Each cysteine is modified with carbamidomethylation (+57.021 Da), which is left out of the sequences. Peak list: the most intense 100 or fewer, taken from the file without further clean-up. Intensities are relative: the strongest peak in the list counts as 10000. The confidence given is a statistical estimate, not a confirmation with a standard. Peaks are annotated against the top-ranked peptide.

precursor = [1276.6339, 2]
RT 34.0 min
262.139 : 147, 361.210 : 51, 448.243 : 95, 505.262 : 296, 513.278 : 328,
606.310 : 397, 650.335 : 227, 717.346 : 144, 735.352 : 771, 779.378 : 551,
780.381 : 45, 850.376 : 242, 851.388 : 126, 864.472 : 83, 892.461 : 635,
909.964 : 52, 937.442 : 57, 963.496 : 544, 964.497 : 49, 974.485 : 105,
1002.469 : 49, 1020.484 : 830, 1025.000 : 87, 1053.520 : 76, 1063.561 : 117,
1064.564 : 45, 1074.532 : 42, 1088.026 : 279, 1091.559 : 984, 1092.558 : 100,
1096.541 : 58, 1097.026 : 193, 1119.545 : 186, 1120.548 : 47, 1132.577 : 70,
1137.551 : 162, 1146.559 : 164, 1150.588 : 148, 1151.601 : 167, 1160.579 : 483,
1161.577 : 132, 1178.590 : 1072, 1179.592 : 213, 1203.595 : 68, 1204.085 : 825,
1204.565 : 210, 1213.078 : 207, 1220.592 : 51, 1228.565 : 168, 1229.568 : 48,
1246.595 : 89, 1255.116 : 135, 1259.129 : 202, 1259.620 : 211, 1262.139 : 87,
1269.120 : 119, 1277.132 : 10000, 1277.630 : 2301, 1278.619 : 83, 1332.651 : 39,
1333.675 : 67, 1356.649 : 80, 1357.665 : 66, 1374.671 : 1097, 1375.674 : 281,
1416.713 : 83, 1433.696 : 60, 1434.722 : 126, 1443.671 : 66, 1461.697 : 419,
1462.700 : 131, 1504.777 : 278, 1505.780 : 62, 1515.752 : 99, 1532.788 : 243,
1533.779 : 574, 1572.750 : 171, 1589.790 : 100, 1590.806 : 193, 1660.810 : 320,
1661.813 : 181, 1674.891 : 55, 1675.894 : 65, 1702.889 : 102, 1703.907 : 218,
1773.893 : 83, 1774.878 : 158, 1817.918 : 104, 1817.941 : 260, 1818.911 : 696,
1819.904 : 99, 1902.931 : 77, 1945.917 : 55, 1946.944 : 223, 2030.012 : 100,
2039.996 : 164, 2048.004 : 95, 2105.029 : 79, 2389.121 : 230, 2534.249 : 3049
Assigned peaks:
mz,ion
262.139,y2
361.210,y3
448.243,y4
505.262,y5
513.278,b4
606.310,y6
650.335,b5
717.346,y7-H2O
735.352,y7
779.378,b6
780.381,b6 isotope
850.376,y8
864.472,a7
892.461,b7
963.496,b8
964.497,b8 isotope
1002.469,y10-H2O
1020.484,y10
1063.561,a9
1064.564,a9 isotope
1074.532,b9-NH3
1088.026,b21-NH3²⁺
1091.559,b9
1092.558,b9 isotope
1096.541,b21²⁺
1119.545,y11
1120.548,y11 isotope
1137.551,b22-NH3²⁺
1150.588,a10
1151.601,a10 isotope
1160.579,b10-H2O
1161.577,b10-H2O isotope
1178.590,b10
1179.592,b10 isotope
1203.595,b23²⁺
1220.592,y12
1332.651,b12
1356.649,y14-H2O
1357.665,y14-H2O isotope
1374.671,y14
1375.674,y14 isotope
1416.713,b13-NH3
1433.696,b13
1443.671,y15-H2O
1461.697,y15
1462.700,y15 isotope
1504.777,a14
1505.780,a14 isotope
1515.752,b14-NH3
1532.788,b14
1572.750,b15-NH3
1589.790,b15
1660.810,y17
1661.813,y17 isotope
1674.891,a16
1675.894,a16 isotope
1702.889,b16
1773.893,y18
1817.918,b17
1902.931,y19
1946.944,b18
2030.012,b19-H2O
2039.996,y20
2048.004,b19
2105.029,b20
2389.121,b23-NH3
Putative IDs:
1) RINEHEIAQSPGTVGLDETGSVDK (secure, 99%)
Modified residues: none
Molecular formula: C106H174N32O41
Monoisotopic mass: 2551.2514 Da
Mass error: +0.7 ppm
Backbone bonds with an ion: 19 of 23
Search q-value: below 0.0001
Protein match: Trehalose-6-phosphate phosphatase (SMACR_07606, A0A8S9A197)

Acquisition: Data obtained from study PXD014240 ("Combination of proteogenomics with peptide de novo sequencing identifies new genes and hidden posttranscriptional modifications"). Material from Sordaria macrospora was analysed. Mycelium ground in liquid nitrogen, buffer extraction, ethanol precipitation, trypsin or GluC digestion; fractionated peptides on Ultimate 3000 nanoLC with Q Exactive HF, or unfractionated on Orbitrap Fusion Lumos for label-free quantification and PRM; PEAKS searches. Experimental condition: strain: R19027 (wild type); genotype: wild type; genome: PRJNA391581; material: mycelium; time: 7 days; medium: BMM liquid medium; method: trypsin digestion, pH 8. enzyme=trypsin.